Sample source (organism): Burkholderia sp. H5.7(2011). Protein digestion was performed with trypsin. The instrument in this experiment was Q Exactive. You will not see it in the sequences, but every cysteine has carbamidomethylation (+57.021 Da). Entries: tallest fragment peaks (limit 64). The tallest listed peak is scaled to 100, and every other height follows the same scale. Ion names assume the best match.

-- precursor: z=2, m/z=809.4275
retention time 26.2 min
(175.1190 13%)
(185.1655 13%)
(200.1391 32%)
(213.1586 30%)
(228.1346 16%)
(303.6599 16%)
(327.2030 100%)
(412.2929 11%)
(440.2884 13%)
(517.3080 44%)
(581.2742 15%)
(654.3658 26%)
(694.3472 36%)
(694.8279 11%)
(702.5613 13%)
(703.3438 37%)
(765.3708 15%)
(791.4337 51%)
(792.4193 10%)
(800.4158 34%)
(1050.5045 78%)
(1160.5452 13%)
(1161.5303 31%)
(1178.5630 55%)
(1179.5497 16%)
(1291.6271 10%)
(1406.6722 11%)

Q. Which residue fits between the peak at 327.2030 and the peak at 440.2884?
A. The separation is 113.0854, consistent with leucine or isoleucine (L/I) at residue mass 113.0841.

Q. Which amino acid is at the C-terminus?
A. Arginine [R].

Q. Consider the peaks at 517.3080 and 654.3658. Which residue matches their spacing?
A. Delta = 137.0578; match: histidine (H) (residue mass 137.0589).

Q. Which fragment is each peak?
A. 327.2030 (b3) | 1050.5045 (y10) | 1178.5630 (y11) | 791.4337 (y7) | 517.3080 (y5) | 703.3438 (y13++) | 694.3472 (y13-H2O++) | 800.4158 (precursor-H2O++) | 200.1391 (internal IN-CO) | 1161.5303 (y11-NH3) | 213.1586 (b2) | 654.3658 (y6) | 228.1346 (internal IN) | 581.2742 (y11-NH3++) | 175.1190 (y1) | 185.1655 (a2) | 440.2884 (b4) | 1160.5452 (y11-H2O) | 694.8279 (y13-NH3++) | 412.2929 (a4) | 1291.6271 (y12)

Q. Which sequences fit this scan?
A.
- VINIQGSDHHGTIAR: 99%

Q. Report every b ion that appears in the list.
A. b2, b3 and b4.

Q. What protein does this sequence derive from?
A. Arginine--tRNA ligase (argS, A0AA88ZAW1, Burkholderia cepacia), residues 347 to 361 (not unique: other genes encoding it, 1).

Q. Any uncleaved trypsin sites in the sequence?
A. Zero missed sites.